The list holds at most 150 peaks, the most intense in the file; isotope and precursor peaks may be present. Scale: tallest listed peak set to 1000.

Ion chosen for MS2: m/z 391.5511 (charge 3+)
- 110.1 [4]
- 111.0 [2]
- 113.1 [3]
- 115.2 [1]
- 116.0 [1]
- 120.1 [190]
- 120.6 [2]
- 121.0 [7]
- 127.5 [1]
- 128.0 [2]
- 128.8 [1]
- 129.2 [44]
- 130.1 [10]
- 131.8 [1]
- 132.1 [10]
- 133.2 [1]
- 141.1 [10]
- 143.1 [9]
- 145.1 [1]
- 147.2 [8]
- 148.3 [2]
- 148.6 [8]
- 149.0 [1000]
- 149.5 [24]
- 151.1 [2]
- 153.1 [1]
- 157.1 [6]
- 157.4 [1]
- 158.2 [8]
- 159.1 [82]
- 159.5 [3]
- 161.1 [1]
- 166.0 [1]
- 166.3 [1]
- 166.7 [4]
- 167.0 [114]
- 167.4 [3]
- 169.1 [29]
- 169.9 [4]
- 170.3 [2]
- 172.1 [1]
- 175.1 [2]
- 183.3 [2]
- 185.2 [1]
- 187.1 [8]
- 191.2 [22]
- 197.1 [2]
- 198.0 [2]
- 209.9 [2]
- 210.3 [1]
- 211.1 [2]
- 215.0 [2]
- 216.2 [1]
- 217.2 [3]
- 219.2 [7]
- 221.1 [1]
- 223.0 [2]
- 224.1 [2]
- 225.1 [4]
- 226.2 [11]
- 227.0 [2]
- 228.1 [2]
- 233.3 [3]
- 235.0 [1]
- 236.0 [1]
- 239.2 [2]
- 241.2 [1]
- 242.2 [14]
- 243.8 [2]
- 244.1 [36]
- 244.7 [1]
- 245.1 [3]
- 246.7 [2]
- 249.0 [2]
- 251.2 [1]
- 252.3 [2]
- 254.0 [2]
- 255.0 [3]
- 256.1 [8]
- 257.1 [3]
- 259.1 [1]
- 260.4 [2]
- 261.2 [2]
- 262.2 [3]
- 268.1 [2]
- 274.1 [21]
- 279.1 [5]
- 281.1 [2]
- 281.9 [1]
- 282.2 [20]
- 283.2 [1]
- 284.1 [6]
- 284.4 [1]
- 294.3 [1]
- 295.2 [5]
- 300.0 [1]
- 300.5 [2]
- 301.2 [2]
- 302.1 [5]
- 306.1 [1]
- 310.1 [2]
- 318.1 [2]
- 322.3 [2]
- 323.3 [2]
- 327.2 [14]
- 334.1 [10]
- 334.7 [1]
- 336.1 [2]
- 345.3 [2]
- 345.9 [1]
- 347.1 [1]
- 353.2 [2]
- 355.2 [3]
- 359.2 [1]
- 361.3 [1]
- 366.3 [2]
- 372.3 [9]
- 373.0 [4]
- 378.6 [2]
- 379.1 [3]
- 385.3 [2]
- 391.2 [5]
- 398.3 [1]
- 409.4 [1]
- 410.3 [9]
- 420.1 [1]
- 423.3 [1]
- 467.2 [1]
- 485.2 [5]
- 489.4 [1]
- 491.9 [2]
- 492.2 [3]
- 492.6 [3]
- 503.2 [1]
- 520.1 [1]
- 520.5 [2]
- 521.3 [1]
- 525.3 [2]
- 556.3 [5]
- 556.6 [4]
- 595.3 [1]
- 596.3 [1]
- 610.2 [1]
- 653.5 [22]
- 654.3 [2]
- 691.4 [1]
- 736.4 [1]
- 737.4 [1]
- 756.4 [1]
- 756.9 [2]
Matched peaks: 244.1 y(2), 653.5 y(6), 129.2 y(1)-H2O, 191.2 a(2), 120.1 imm. F, 159.1 imm. W
Match: FADWPALKPK (prob. 60%)

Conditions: The sample under study is from Prymnesium parvum. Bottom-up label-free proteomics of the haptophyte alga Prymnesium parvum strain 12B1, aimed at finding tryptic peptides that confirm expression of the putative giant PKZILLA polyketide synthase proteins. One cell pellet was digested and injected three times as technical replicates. Recorded for this sample: strain: 12B1; material: lyophilized cell pellet; extract: tryptic peptides (urea/SDS lysate). The digesting enzyme was trypsin. Mass spectrometer Orbitrap Fusion, fragmentation HCD. Expect fragment mass errors of up to 0.5 m/z.